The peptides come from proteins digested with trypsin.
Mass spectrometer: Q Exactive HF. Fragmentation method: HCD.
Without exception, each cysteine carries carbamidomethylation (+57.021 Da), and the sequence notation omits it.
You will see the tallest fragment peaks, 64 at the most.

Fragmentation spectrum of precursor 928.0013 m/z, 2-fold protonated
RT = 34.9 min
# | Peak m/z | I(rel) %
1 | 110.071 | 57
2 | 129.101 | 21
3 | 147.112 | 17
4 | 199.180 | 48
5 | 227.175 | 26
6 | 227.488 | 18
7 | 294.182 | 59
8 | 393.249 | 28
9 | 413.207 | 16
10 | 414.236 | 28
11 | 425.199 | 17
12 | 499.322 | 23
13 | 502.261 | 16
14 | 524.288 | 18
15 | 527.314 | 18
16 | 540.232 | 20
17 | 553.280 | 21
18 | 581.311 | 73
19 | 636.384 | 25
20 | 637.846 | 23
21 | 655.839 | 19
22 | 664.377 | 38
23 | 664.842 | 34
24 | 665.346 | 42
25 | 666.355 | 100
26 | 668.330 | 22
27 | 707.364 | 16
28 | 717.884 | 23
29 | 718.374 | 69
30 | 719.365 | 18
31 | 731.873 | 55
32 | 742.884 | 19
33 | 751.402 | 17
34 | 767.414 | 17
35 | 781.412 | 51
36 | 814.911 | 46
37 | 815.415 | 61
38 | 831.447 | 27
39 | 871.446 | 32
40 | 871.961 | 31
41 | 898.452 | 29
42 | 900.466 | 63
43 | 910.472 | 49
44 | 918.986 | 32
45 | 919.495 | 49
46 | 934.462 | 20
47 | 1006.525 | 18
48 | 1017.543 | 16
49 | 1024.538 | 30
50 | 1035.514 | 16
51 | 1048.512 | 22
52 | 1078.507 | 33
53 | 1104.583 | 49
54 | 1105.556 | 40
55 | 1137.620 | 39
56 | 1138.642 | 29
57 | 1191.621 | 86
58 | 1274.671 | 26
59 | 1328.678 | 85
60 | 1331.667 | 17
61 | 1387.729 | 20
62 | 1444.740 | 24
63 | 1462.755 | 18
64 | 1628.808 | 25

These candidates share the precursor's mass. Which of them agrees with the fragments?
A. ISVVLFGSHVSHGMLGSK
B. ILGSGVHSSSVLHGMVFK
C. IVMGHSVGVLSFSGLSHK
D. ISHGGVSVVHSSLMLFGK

B, namely ILGSGVHSSSVLHGMVFK. How many b and y ions match? 2 for A, 28 for B, 3 for C and 2 for D.

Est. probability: 99%
Fragment ions:
| m/z | ion |
|---|---|
| 110.071 | Imm-H |
| 129.101 | y1-H2O |
| 147.112 | y1 |
| 199.180 | a2 |
| 227.175 | b2 |
| 294.182 | y2 |
| 393.249 | y3 |
| 499.322 | a6 |
| 524.288 | y4 |
| 527.314 | b6 |
| 581.311 | y5 |
| 636.384 | a7 |
| 637.846 | b13++ |
| 655.839 | y12-H2O++ |
| 664.377 | b7 |
| 664.842 | y12++ |
| 665.346 | y12++ isotope |
| 666.355 | b14++ |
| 718.374 | y6 |
| 731.873 | b15++ |
| 742.884 | y14++ |
| 751.402 | b8 |
| 781.412 | b16++ |
| 814.911 | y16++ |
| 815.415 | y16++ isotope |
| 831.447 | y7 |
| 871.446 | y17++ |
| 918.986 | p-H2O++ |
| 919.495 | p-NH3++ |
| 1006.525 | b11-H2O |
| 1017.543 | y9 |
| 1024.538 | b11 |
| 1104.583 | y10 |
| 1137.620 | b12 |
| 1191.621 | y11 |
| 1274.671 | b13 |
| 1328.678 | y12 |
| 1444.740 | b15-H2O |
| 1462.755 | b15 |
| 1628.808 | y16 |